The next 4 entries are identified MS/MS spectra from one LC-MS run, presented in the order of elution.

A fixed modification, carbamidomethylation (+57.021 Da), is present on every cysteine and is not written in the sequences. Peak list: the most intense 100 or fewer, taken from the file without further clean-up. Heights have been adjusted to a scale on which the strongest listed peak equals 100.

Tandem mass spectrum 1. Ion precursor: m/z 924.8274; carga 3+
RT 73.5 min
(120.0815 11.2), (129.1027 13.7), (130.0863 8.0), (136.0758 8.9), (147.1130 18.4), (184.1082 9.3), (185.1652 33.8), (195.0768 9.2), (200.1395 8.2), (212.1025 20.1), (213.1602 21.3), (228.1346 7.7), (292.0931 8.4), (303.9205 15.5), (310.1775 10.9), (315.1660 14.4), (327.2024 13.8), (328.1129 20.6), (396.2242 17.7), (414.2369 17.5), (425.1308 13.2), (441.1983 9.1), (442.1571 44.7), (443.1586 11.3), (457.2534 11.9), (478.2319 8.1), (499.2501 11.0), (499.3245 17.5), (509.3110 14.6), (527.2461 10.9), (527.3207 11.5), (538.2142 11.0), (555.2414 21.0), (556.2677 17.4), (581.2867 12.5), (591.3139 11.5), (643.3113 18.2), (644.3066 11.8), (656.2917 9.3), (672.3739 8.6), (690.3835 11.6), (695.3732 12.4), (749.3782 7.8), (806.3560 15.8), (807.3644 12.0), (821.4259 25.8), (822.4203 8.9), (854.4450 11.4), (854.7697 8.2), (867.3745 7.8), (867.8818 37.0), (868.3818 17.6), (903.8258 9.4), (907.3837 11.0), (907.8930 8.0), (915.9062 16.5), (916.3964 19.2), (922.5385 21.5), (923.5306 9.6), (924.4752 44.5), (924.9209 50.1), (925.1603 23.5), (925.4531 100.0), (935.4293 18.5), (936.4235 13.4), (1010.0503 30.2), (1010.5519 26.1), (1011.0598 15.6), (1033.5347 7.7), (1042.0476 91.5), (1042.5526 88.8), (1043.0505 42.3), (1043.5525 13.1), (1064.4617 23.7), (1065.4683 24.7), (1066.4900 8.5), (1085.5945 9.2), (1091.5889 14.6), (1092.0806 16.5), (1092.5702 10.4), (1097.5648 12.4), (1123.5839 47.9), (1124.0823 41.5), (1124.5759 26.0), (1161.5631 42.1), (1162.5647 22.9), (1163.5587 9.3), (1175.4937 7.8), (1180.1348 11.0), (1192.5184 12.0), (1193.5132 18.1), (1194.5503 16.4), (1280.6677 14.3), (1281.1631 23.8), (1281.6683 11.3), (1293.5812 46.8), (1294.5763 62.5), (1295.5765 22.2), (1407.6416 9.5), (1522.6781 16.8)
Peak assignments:
147.1130: y1
821.4259: y7
1161.5631: y10
581.2867: y10^2
1042.0476: y19^2
1123.5839: y20^2
1180.1348: y21^2
1280.6677: y23^2
213.1602: b2
327.2024: b3
414.2369: b4
527.3207: b5
690.3835: b6
129.1027: y1-18
130.0863: y1-17
1097.5648: y10-64
1010.0503: y19-64^2
1033.5347: y19-17^2
1091.5889: y20-64^2
310.1775: b3-17
396.2242: b4-18
509.3110: b5-18
672.3739: b6-18
185.1652: a2
499.3245: a5
315.1660: internal NSL
478.2319: internal NSLY
499.2501: internal PEGSK
120.0815: Imm-F
136.0758: Imm-Y
1010.5519: y19-64^2 iso1
1011.0598: y19-64^2 iso2
1042.5526: y19^2 iso1
1043.0505: y19^2 iso2
1043.5525: y19^2 iso3
1124.0823: y20^2 iso1
1124.5759: y20^2 iso2
1162.5647: y10 iso1
1163.5587: y10 iso2
1281.1631: y23^2 iso1
1281.6683: y23^2 iso2
Possible peptides:
* LVNSLYPEGSKPVKVPENPPSM[+15.9949]VFK | probable
Modified residues: oxidation on M22; Mass error: +1.3 ppm; Bond coverage: 8 of 24; Residues the ladder does not order: L1-V2, P7-V15, P16-N18, P19-F24
Probably co-isolated: NPDDITQEEYGEFYK (2+, m/z 924.40): b2 212.1025, b4 442.1571, b5 555.2414, y5 643.3113, b6 656.2917, y8 1064.4617, y9 1192.5184

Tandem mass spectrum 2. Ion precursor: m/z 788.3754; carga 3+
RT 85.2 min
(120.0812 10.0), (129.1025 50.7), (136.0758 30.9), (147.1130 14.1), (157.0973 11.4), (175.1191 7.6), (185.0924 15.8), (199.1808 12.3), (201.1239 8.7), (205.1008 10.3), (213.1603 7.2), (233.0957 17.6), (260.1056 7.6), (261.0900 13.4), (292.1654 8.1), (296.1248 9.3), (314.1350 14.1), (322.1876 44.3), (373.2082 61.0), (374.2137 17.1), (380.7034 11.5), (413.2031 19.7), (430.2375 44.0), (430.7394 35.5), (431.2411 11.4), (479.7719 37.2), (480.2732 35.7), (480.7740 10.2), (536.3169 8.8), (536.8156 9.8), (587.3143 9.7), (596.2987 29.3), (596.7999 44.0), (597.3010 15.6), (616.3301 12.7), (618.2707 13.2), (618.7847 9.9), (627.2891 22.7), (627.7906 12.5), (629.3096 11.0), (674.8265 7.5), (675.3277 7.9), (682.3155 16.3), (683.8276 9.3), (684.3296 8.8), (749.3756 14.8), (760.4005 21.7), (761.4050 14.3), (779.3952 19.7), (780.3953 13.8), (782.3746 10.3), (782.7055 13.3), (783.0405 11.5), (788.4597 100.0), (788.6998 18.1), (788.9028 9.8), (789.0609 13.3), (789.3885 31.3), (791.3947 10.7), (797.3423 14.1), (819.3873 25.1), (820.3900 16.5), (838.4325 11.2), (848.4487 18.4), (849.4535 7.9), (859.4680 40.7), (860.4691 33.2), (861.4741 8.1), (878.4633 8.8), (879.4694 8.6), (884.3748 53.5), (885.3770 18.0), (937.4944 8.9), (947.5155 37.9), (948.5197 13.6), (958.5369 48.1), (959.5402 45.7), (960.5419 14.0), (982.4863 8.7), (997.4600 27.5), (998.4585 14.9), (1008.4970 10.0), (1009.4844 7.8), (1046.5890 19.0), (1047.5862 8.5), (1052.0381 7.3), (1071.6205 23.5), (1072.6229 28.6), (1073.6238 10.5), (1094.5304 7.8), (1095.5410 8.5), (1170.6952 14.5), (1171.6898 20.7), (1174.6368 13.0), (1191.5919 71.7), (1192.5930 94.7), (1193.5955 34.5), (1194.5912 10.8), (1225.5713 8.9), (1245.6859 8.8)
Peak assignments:
175.1191: y1
322.1876: y2
682.3155: y6
797.3423: y7
884.3748: y8
997.4600: y9
1225.5713: y11
261.0900: b2
627.2891: b10^2
683.8276: b11^2
674.8265: b11-18^2
233.0957: a2
782.3746: parent-18^3
120.0812: Imm-F
136.0758: Imm-Y
627.7906: b10^2 iso1
675.3277: b11-18^2 iso1
684.3296: b11^2 iso1
782.7055: parent-18^3 iso1
783.0405: parent-18^3 iso2
885.3770: y8 iso1
998.4585: y9 iso1
Possible peptides:
* EMYKTDLEKDIISDTSGDFR | confident
Modified residues: none; Mass error: +1.9 ppm; Bond coverage: 9 of 19; Residues the ladder does not order: E1-M2, Y3-K9, T15-D18

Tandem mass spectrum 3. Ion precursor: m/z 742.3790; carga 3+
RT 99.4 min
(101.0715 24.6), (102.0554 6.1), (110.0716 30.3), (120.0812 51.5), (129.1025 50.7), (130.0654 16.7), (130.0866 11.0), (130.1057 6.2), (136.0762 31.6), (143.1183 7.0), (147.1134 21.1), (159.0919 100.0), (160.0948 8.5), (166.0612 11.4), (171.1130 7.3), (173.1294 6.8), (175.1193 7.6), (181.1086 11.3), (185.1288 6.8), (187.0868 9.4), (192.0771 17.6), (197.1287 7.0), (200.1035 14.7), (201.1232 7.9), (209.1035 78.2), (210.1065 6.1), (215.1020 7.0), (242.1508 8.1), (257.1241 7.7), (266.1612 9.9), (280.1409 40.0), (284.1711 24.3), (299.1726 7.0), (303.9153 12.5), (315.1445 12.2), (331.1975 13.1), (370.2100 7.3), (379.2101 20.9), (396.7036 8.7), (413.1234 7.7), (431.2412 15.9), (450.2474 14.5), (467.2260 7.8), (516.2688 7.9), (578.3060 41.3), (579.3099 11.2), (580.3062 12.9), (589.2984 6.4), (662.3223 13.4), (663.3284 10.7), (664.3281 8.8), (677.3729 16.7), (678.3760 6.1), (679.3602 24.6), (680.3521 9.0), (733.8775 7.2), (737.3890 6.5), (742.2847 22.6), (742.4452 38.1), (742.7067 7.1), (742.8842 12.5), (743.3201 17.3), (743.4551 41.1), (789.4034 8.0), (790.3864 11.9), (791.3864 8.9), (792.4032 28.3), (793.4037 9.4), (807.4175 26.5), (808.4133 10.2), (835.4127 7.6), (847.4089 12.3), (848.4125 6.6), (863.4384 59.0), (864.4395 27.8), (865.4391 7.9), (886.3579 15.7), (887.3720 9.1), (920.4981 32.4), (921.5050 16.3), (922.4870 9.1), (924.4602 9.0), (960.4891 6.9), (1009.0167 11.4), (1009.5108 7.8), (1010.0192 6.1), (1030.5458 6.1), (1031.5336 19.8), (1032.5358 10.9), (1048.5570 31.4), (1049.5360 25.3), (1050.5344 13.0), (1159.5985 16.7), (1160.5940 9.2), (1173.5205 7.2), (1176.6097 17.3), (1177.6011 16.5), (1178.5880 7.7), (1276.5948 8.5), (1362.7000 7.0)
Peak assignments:
147.1134: y1
284.1711: y2
431.2412: y3
679.3602: y5
807.4175: y6
920.4981: y7
1048.5570: y8
1176.6097: y9
1362.7000: y10
1009.0167: y17^2
209.1035: b2
280.1409: b3
379.2101: b4
450.2474: b5
578.3060: b6
677.3729: b7
792.4032: b8
396.7036: b8^2
863.4384: b9
1049.5360: b10
589.2984: b11^2
129.1025: y1-18
130.0866: y1-17
266.1612: y2-18
662.3223: y5-17
789.4034: y6-18
790.3864: y6-17
1030.5458: y8-18
1031.5336: y8-17
516.2688: y8-17^2
1159.5985: y9-17
580.3062: y9-17^2
181.1086: a2
143.1183: internal AV-28
171.1130: internal AV
200.1035: internal AQ
215.1020: internal VD
242.1508: internal QL
257.1241: internal QQ
299.1726: internal VAQ
315.1445: internal WQ
370.2100: internal QQL
101.0715: Imm-Q
110.0716: Imm-H
120.0812: Imm-F
159.0919: Imm-W
130.1057: y1-18 iso1
160.0948: Imm-W iso1
210.1065: b2 iso1
579.3099: b6 iso1
663.3284: y5-17 iso1
664.3281: y5-17 iso2
678.3760: b7 iso1
791.3864: y6-17 iso1
793.4037: b8 iso1
864.4395: b9 iso1
865.4391: b9 iso2
921.5050: y7 iso1
1009.5108: y17^2 iso1
1010.0192: y17^2 iso2
1032.5358: y8-17 iso1
1050.5344: b10 iso1
1160.5940: y9-17 iso1
Possible peptides:
* AHAVAQVDAWQQLQTFFHK | confident
Modified residues: none; Mass error: -1.2 ppm; Bond coverage: 16 of 18; Residues the ladder does not order: A1-H2, T15-F16

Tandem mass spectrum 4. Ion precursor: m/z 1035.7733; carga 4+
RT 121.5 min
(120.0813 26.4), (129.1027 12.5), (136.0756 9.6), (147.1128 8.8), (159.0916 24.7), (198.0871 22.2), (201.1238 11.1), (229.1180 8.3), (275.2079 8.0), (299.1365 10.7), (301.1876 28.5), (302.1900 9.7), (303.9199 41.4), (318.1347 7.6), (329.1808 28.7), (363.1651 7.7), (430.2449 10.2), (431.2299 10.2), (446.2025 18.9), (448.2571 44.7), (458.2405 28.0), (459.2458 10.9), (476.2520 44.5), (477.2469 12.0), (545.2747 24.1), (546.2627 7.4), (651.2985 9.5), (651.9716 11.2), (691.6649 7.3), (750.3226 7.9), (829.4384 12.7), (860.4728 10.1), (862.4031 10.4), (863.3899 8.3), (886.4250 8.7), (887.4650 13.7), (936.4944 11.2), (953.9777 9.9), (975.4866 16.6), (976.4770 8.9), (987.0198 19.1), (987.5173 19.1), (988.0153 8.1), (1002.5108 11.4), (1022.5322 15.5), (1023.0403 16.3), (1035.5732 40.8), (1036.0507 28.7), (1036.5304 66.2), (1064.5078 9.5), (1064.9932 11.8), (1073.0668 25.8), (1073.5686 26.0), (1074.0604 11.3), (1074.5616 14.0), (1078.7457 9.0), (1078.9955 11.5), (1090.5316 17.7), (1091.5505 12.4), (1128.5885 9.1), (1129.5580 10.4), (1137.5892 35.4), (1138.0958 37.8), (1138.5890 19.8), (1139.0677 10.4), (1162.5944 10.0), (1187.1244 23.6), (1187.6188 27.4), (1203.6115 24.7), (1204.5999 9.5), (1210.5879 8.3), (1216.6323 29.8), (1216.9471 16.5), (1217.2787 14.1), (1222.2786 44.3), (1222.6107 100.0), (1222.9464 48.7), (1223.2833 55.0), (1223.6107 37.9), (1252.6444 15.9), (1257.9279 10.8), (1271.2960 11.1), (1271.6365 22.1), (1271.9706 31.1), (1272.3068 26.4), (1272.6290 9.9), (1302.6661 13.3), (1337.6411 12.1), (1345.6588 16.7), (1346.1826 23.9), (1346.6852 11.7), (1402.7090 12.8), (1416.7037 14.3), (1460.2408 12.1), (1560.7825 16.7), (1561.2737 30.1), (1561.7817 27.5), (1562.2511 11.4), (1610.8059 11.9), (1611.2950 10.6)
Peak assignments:
147.1128: y1
275.2079: y2
860.4728: y7
975.4866: y8
1090.5316: y9
1203.6115: y10
1302.6661: y11
1416.7037: y12
829.4384: y14^2
936.4944: y16^2
987.0198: y17^2
1022.5322: y18^2
1073.0668: y19^2
1137.5892: y20^2
1187.1244: y21^2
1345.6588: y24^2
1560.7825: y28^2
1222.2786: y33^3
1271.2960: y34^3
329.1808: b4
476.2520: b5
1337.6411: b13
129.1027: y1-18
1128.5885: y20-18^2
198.0871: b3-18
458.2405: b5-18
1002.5108: b10-18
1204.5999: b12-18
1460.2408: b28-18^2
301.1876: a4
448.2571: a5
201.1238: internal VT
229.1180: internal DL
299.1365: internal PSN
446.2025: internal FPSN
545.2747: internal PSNFV
120.0813: Imm-F
302.1900: a4 iso1
459.2458: b5-18 iso1
987.5173: y17^2 iso1
988.0153: y17^2 iso2
1023.0403: y18^2 iso1
1073.5686: y19^2 iso1
1138.0958: y20^2 iso1
1138.5890: y20^2 iso2
1187.6188: y21^2 iso1
1222.6107: y33^3 iso1
1222.9464: y33^3 iso2
1223.2833: y33^3 iso3
1271.6365: y34^3 iso1
1271.9706: y34^3 iso2
1272.3068: y34^3 iso3
1561.2737: y28^2 iso1
1561.7817: y28^2 iso2
Possible peptides:
* GTGLFPSNFVTTDLSTEVETATVDKLNVIDDDVEEIKK | confident
Modified residues: none; Mass error: -1.1 ppm; Bond coverage: 20 of 37; Residues the ladder does not order: G1-L4, P6-V10, T11-D13, S15-E17, V23-D24, K25-L26, D32-I36

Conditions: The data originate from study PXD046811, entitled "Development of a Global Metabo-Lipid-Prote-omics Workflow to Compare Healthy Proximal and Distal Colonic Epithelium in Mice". The biological source of the sample is Mus musculus. Recorded for this sample: genotype: wild type; health: healthy. The protease here was trypsin. These are HCD spectra acquired on Q Exactive HF-X.